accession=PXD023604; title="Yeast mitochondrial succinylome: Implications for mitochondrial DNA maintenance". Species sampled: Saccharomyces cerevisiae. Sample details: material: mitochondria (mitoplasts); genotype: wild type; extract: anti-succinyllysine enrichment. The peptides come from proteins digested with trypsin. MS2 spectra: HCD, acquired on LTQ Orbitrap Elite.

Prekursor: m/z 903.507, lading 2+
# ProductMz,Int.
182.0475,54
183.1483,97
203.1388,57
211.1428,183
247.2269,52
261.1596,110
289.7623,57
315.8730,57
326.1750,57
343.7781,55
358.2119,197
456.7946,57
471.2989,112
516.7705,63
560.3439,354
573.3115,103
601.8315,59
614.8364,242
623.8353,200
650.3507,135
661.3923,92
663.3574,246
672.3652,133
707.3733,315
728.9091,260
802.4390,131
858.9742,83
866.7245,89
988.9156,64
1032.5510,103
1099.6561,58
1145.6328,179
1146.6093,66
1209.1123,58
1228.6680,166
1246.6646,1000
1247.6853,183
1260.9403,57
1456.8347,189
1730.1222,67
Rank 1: TSGGYKIPVELTPLFLA, probability 99%
Molecular formula: C86H136N18O24
Monoisotopic mass: 1804.9975 Da
Bond coverage: 8 of 16
From protein: UPF0495 protein YPR010C-A (YPR010C-A, A5Z2X5)
Location: 14-30
Peptide ends: one end was not made by the enzyme
Fragment matches: 1246.66 [b12], 560.34 [y5], 707.37 [b7], 728.91 [b14²⁺], 663.36 [b13-H2O²⁺], 614.84 [b12-H2O²⁺], 623.84 [b12²⁺], 358.21 [PLF internal], 211.14 [IP internal], 1145.63 [b11], 1228.67 [b12-H2O], 672.37 [b13²⁺], 802.44 [b15²⁺], 471.30 [PLFL internal], 261.16 [LF internal], 573.31 [b11²⁺], 1032.55 [b10], 183.15 [IP-CO internal], 661.39 [y6], 858.97 [b16²⁺], 516.77 [b10²⁺], 1099.66 [y10], 203.14 [y2]